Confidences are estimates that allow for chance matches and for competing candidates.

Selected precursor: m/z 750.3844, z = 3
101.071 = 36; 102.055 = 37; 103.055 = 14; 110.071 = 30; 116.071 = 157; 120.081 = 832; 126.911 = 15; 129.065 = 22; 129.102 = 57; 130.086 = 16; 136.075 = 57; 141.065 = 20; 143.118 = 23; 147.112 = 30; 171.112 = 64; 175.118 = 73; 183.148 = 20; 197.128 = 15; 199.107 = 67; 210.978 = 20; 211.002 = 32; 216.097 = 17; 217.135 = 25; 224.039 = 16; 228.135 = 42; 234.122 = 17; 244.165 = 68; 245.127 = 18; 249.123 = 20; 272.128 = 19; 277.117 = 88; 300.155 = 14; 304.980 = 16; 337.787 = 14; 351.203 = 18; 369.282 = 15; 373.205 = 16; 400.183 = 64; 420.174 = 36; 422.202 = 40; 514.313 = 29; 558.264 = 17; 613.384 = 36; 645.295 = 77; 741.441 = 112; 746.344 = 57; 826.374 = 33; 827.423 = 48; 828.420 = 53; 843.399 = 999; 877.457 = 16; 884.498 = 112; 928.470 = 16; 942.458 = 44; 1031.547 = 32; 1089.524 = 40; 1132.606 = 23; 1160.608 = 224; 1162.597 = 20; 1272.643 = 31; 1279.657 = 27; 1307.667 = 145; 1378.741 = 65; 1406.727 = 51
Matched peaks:
- y1, 175.118
- y4, 558.264
- y5, 645.295
- y6, 746.344
- y7, 843.399
- y7^2, 422.202
- y8, 942.458
- y9, 1089.524
- b4, 514.313
- b5, 613.384
- b6, 741.441
- b7, 884.498
- b8, 1031.547
- b9, 1160.608
- b10, 1307.667
- b11, 1406.727
- y7-17, 826.374
- a9, 1132.606
- a11, 1378.741
- internal PT-28, 171.112
- internal VP, 197.128
- internal PT, 199.107
- internal PF-28, 217.135
- internal VQ, 228.135
- internal PF, 245.127
- internal FE-28, 249.123
- internal FE, 277.117
- internal E(+14.02)FE, 420.174
- imm(Q), 101.071
- imm(E), 102.055
- imm(F), 120.081
- imm(Y), 136.075
Top hit: RLPFVQE(+14.02)FEFVPTSGYYR [high]
Mods: methylation on E7 | Calculated monoisotopic mass: 2248.1317 Da | Error: -0.1 ppm | Cleavages seen: 12 of 17 | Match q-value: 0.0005 | Protein: Sporulation-control protein spo0M (spo0M, P71088) | Species: Bacillus subtilis

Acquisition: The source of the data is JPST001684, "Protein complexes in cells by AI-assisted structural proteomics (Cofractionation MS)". The sample was obtained from Bacillus subtilis subsp. subtilis str. 168. Conditions of this sample: strain: 168. The peptides come from proteins digested with trypsin. The peptides were measured on Q Exactive.